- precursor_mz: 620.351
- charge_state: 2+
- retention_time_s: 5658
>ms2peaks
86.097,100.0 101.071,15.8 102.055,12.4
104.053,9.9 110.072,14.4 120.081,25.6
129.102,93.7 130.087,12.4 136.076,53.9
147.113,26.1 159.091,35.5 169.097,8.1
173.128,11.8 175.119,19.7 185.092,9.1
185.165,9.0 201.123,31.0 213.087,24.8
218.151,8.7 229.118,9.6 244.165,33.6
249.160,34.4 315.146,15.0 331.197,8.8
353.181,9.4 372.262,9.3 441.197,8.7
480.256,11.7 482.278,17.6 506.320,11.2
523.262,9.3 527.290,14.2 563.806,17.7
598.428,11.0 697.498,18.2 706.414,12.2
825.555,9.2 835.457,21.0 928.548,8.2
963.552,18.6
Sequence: LYKEFIDLAK
Assignment confidence: 0.99
Next best: none in contention
Cleavages seen: 6 of 9 | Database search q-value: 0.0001 | Observed mass: 1238.687 Da | Order taken from the database: F5-L8
Annotated peaks:
immonium L/I: 86.097
immonium E: 102.055
immonium F: 120.081
y1-18: 129.102
y1-17: 130.087
immonium Y: 136.076
y1: 147.113
y2-17: 201.123
y2: 218.151
a2: 249.160
y8^2+: 482.278
y9^2+: 563.806
y6: 706.414
y7: 835.457
y8: 963.552
Probably co-isolated: EVWQVILKPK (2+, m/z 620.38): b2 229.118, y2 244.165, y3 372.262, y5 598.428, y6 697.498, y7 825.555

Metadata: Species listed for the study: Homo sapiens and Mus musculus. Digestion was done with trypsin. Instrument: Q Exactive.